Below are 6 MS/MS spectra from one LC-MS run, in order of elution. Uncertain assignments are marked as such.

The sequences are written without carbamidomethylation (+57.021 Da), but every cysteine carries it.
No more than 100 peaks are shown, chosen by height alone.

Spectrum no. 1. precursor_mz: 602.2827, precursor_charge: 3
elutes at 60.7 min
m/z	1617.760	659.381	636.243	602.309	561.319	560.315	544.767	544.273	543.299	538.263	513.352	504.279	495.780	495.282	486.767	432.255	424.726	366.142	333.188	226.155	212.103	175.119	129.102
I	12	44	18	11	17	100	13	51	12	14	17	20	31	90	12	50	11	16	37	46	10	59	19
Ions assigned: 175.12 y_1 | 212.10 int. PN | 226.16 b_2 | 333.19 y_3 | 432.26 y_4 | 538.26 b_5-H3PO4 | 560.32 y_5 | 561.32 y_5 iso1 | 636.24 b_5 | 659.38 y_6
Match: KPS[Phospho]DQPNGNQVQVGTR
Confidence: 90%
Modifications: phosphorylation on S3; Error: -0.1 ppm; Bonds covered: 7 of 15

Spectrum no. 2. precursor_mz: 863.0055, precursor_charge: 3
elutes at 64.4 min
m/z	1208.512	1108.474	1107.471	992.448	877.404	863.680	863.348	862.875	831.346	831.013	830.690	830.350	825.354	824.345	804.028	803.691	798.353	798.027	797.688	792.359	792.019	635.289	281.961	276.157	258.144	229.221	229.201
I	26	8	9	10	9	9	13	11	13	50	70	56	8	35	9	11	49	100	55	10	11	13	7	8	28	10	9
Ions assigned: 258.14 y_2-H2O | 276.16 y_2 | 635.29 y_5 | 830.35 prec-H3PO4+++ | 830.69 prec-H3PO4+++ iso1 | 877.40 y_7 | 992.45 y_8 | 1107.47 y_9 | 1108.47 y_9 iso1 | 1208.51 y_10
Match: RSTS[Phospho]QNS[Phospho]NTDKTDDELTEEEK
Confidence: 15%
Close rivals: RS[Phospho]TSQNS[Phospho]NTDKTDDELTEEEK (prob. 15%); RS[Phospho]TS[Phospho]QNSNTDKTDDELTEEEK (prob. 10%); RSTS[Phospho]QNSNT[Phospho]DKTDDELTEEEK (prob. 10%); something else (prob. 50%)
Same sequence; the site is what is uncertain.

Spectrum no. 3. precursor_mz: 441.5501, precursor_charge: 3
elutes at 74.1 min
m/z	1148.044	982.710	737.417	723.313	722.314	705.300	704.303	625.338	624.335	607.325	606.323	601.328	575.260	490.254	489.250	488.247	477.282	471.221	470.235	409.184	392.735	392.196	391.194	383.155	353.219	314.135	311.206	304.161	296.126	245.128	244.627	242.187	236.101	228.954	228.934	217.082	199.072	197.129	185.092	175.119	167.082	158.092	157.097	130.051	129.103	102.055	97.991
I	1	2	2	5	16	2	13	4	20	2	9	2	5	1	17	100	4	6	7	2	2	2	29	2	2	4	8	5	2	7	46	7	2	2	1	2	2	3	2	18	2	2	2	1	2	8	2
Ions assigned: 102.06 imm E | 157.10 int. PS-CO | 158.09 y_1-NH3 | 167.08 int. PS-H2O | 175.12 y_1 | 185.09 int. PS | 199.07 int. SE-H2O | 217.08 int. SE | 242.19 b_2 | 244.63 y_4++ | 245.13 y_4++ iso1 | 296.13 int. PSE-H2O | 304.16 y_2 | 311.21 b_3-H3PO4 | 314.14 int. PSE | 391.19 y_3 | 392.20 y_3 iso1 | 409.18 b_3 | 470.24 y_4-H2O | 471.22 y_4-NH3 | 488.25 y_4 | 489.25 y_4 iso1 | 490.25 y_4 iso2 | 575.26 b_5-H2O | 601.33 y_5 | 624.34 b_6-H3PO4 | 625.34 b_6-H3PO4 iso1 | 704.30 b_6-H2O | 705.30 b_6-H2O iso1 | 722.31 b_6 | 723.31 b_6 iso1 | 737.42 b_7-H3PO4
Match: KLS[Phospho]PSELPSER
Confidence: 99%
Modifications: phosphorylation on S3; Error: +0.4 ppm; Bonds covered: 7 of 10

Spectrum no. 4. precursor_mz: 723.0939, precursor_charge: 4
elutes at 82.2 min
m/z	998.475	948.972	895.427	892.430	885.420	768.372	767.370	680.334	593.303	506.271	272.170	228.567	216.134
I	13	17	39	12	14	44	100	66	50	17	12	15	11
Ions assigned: 272.17 y_2 | 506.27 y_4 | 593.30 y_5 | 680.33 y_6 | 767.37 y_7 | 768.37 y_7 iso1 | 892.43 b_17-H3PO4++ | 895.43 y_8 | 948.97 b_18-H3PO4++
Match: LKKDDSTELDGTS[Phospho]KPDALQSSSSFPR
Confidence: 35%
Close rivals: LKKDDS[Phospho]TELDGTSKPDALQSSSSFPR (prob. 25%); LKKDDST[Phospho]ELDGTSKPDALQSSSSFPR (prob. 15%); LKKDDSTELDGT[Phospho]SKPDALQSSSSFPR (prob. 15%)
Same sequence; the site is what is uncertain.

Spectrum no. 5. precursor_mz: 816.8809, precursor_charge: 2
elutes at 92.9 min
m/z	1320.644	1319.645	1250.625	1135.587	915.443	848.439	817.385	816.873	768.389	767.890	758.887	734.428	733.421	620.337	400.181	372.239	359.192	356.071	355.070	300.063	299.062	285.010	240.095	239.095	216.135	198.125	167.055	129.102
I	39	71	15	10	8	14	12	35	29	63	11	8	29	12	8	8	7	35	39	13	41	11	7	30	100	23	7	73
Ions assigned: 198.13 b_2-H2O | 216.14 b_2 | 359.19 int. SLTG | 400.18 b_4-H3PO4 | 620.34 y_6 | 733.42 y_7 | 734.43 y_7 iso1 | 767.89 prec-H3PO4++ | 768.39 prec-H3PO4++ iso1 | 816.87 prec++ | 915.44 b_9-H3PO4 | 1135.59 y_11 | 1250.63 y_12 | 1319.65 y_13-H3PO4 | 1320.64 y_13-H3PO4 iso1
Match: SKS[Phospho]DSSLDISSLTGR
Confidence: 85%
Close rivals: something else (prob. 15%)
Modifications: phosphorylation on S3; Error: +4.2 ppm; Bonds covered: 5 of 14

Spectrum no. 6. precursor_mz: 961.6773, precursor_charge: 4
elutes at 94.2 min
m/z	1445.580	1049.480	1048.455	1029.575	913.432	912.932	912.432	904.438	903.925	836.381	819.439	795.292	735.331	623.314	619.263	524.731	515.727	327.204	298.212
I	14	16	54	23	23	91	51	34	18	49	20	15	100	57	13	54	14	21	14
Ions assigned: 298.21 b_3 | 327.20 int. PTK | 515.73 y_10-H2O++ | 524.73 y_10++ | 735.33 y_7 | 836.38 y_8 | 1048.46 y_10
Match: ALLTDDPTKPPES[Phospho]PEPRPDSWDSPSPDTPSSSDSR
Confidence: 20%
Close rivals: ALLTDDPTKPPESPEPRPDSWDS[Phospho]PSPDTPSSSDSR (prob. 20%); ALLTDDPTKPPESPEPRPDSWDSPS[Phospho]PDTPSSSDSR (prob. 15%); something else (prob. 45%)
Same sequence; the site is what is uncertain.

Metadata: Species sampled: Caenorhabditis elegans. Sample details: material: whole animals, neuronal proteins labelled by TurboID; genotype: pan-neuronal pkc-1(A160E) gain of function; pan-neuronal TurboID; time: young adult; extract: streptavidin-enriched proteins, phosphopeptides. Digestion of the proteins employed trypsin. Run on Q Exactive HF, fragmented with HCD.